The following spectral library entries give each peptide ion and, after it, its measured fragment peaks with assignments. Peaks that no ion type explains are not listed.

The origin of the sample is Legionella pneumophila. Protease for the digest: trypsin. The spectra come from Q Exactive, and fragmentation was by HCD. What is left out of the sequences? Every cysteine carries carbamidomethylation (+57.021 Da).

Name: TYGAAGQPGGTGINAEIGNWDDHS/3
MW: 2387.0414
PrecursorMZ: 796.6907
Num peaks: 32
101.071 112 immonium Q
110.072 193 immonium H
136.076 281 immonium Y
155.082 103 PG internal
186.088 225 GQ internal
201.087 102 AE internal
225.098 102 y2-H2O
237.123 536 a2
243.109 279 y2
265.118 179 b2
285.156 96 GIN internal
315.130 163 NAE internal
322.140 254 b3
358.136 170 y3
393.176 133 b4
446.204 147 b5-H2O
464.214 99 b5
473.163 207 y4
483.256 117 PGGTGI internal
503.225 97 b6-H2O
631.284 230 b7-H2O
632.264 130 b7-NH3
649.294 230 b7
659.242 191 y5
773.286 180 y6
812.296 107 y7-H2O
830.307 999 y7
943.391 408 y8
1018.459 135 b12
1072.434 156 y9
1143.471 113 y10
1257.514 137 y11
Reliability: secure, 99%

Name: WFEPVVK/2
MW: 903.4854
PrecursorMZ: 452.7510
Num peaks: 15
120.081 248 immonium F
129.102 258 y1-H2O
130.086 199 y1-NH3
147.113 376 y1
159.092 999 immonium W
228.171 73 y2-H2O
246.181 293 y2
296.197 182 PVV internal
306.160 173 a2
442.303 703 y4
444.237 204 parent-NH3^2+
473.240 78 FEPV internal
553.335 328 y5-H2O
571.345 172 y5
718.414 518 y6
Reliability: secure, 99%

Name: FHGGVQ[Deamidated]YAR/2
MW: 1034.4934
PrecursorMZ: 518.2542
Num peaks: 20
110.072 261 immonium H
120.081 69 immonium F
136.076 159 immonium Y
158.093 28 y1-NH3
175.119 115 y1
195.088 52 HG internal
229.130 16 y2-NH3
257.140 192 a2
285.135 597 b2
342.156 55 b3
392.193 19 y3-NH3
409.220 68 y3
444.720 256 y8^2+
509.248 17 parent-H2O^2+
538.262 43 y4
637.331 18 y5
694.352 116 y6
734.348 19 y7-NH3
751.374 999 y7
888.434 19 y8
Reliability: secure, 99%

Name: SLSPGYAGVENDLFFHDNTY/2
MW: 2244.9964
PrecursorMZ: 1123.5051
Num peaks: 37
110.072 275 immonium H
120.081 341 immonium F
136.076 465 immonium Y
155.082 591 PG internal
157.097 149 GV internal
173.129 806 a2
185.092 199 SP internal
201.123 643 b2
242.113 330 SPG internal
288.155 364 b3
292.129 71 GYA internal
318.145 855 PGY internal
389.182 584 PGYA internal
405.177 238 SPGY internal
442.229 70 b5
446.204 223 PGYAG internal
545.272 442 PGYAGV internal
587.282 236 b6-H2O
605.293 211 b6
649.258 999 y5
658.319 157 b7-H2O
676.332 90 b7
796.326 668 y6
943.395 446 y7
971.419 92 y17-NH3^2+
979.933 554 y17^2+
1023.445 142 y18^2+
1056.480 311 y8
1171.505 169 y9
1285.548 307 y10
1396.583 150 y11-H2O
1397.560 127 y11-NH3
1414.590 524 y11
1513.655 193 y12
1552.677 129 y13-H2O
1570.682 618 y13
1641.717 576 y14
Reliability: secure, 99%